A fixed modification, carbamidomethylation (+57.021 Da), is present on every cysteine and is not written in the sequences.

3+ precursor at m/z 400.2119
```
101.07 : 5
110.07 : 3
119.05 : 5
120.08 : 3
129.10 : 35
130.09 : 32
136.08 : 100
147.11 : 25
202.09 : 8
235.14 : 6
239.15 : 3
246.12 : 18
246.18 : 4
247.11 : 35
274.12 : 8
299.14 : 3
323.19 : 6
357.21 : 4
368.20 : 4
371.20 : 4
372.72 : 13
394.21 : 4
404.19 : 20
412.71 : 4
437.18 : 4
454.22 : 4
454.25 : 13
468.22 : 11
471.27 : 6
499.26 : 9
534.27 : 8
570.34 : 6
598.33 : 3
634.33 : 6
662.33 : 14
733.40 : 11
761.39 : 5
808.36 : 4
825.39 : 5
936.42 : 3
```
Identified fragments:
mz,ion
147.11,y1+
246.18,y2+
323.19,y5++
372.72,y6++
454.25,y7++
825.39,b6+
129.10,y1-H2O+
130.09,y1-NH3+
357.21,y3-NH3+
274.12,b2-H2O+
437.18,b3-H2O+
808.36,b6-NH3+
404.19,b6-H2O++
936.42,b7-NH3+
468.22,b7-H2O++
101.07,a1+
394.21,parent-H2O+++
371.20,internal VRD
499.26,internal VRDQ
534.27,internal YVRD
136.08,immonium Y
Putative peptide: QYYVRDQVK (confidence 99%)
Mods: none
Elemental formula: C54H83N15O16
Precursor error: -0.3 ppm
Share of listed intensity explained: 68%
Backbone bonds with an ion: 6 of 8
Organism: Mus musculus
Precursor neutral mass: 1197.614 Da
Order not shown by the fragments: Q1-Y2, R5-D6

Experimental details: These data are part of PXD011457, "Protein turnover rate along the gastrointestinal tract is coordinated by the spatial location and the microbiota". The sample under study is from Mus musculus. The sample: fraction: SAX fraction pH 11. Proteolysis: trypsin. Fragmentation = HCD.